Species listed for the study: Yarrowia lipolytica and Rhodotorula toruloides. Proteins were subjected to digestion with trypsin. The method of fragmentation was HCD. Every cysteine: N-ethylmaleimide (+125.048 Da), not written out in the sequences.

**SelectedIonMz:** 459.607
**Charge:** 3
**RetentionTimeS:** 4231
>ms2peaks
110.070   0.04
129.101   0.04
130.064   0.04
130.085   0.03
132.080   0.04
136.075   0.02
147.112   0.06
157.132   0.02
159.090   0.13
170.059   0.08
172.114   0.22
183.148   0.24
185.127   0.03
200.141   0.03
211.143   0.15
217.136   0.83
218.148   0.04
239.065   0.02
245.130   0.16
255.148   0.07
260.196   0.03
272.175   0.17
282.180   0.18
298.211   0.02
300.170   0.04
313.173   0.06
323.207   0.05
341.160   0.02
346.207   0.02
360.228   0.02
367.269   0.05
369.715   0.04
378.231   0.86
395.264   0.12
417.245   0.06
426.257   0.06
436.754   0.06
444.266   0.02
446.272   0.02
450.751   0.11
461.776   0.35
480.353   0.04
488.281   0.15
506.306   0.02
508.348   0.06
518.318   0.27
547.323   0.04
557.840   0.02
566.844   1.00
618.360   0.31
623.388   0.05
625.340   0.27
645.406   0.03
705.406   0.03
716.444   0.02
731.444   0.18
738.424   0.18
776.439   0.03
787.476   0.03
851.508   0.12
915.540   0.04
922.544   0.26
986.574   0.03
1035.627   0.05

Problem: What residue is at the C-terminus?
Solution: Lysine, symbol K.

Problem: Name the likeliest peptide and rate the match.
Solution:
1. MLPLALLHAAQAK | confident

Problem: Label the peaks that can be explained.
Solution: immonium H 110.07; y1-H2O 129.10; y1-NH3 130.09; y1 147.11; internal LA-CO 157.13; internal LP-CO 183.15; internal LA 185.13; internal LP 211.14; a2 217.14; y2 218.15; b2 245.13; internal PLA 282.18; internal LAL 298.21; y6 2+ 313.17; y3 346.21; y7 2+ 369.72; y11 3+ 378.23; internal LPLA 395.26; y4 417.25; y8 2+ 426.26; y9 2+ 461.78; y5 488.28; internal PLALL 508.35; y10 2+ 518.32; y11 2+ 566.84; y12 2+ 623.39; y6 625.34; internal PLALLH 645.41; y7 738.42; y8 851.51; y9 922.54; y10 1035.63